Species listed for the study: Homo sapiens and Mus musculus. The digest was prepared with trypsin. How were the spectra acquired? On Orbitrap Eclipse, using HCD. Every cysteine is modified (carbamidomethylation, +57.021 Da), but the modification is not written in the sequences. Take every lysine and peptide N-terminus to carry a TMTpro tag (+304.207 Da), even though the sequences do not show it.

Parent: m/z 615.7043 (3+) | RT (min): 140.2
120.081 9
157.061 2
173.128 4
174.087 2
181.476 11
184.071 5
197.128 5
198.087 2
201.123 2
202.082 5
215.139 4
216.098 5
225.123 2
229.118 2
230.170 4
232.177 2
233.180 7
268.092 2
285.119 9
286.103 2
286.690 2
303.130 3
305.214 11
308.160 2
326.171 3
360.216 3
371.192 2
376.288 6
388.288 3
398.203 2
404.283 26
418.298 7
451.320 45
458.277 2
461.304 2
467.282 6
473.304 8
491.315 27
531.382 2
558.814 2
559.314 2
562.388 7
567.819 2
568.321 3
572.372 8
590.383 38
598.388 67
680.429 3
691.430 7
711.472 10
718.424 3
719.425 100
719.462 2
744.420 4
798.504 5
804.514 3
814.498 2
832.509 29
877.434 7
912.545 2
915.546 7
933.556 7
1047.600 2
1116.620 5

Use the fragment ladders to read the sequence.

The precursor, m/z 615.7043 with charge state 3+, has neutral mass 1844.091 Da.

Reading from the C-terminal end, the y series starts at water plus a proton (19.018):
y1 451.320: +432.302 = K(+304.21)
y2 598.388: +147.068 = F
y3 711.472: +113.084 = L/I
y4 798.504: +87.032 = S
y5 912.545: +114.041 = N
From: last y ion; to: whole peptide (MH+); difference: 932.55 = a gap, not read here

b ions read from the N-terminal end; the starting point is a proton (1.007):
b1 404.283: +403.276 = V with the terminal +304.21
b2 491.315: +87.032 = S
b3 590.383: +99.068 = V
b4 719.425: +129.042 = E
b5 832.509: +113.084 = L/I
b6 933.556: +101.047 = T
b7 1047.600: +114.044 = N

Sequence matched: VSVELTNSLFK (theoretical mass 1844.090 Da). The mass differences alone cannot distinguish L from I.

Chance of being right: 99%
Fragment assignments:
120.081	immonium F
173.128	internal SL-CO
174.087	internal NS-CO
184.071	internal NS-H2O
197.128	internal LT-H2O
198.087	internal TN-H2O
201.123	internal SL
202.082	internal NS
215.139	internal LT
216.098	internal TN
229.118	internal VE
285.119	internal TNS-H2O
303.130	internal TNS
305.214	intact tag
376.288	a1+
404.283	b1+
451.320	y1+
473.304	b2-H2O+
491.315	b2+
562.388	a3+
572.372	b3-H2O+
590.383	b3+
598.388	y2+
691.430	a4+
711.472	y3+
719.425	b4+
798.504	y4+
804.514	a5+
814.498	b5-H2O+
832.509	b5+
912.545	y5+
915.546	b6-H2O+
933.556	b6+
1047.600	b7+
1116.620	b8-H2O+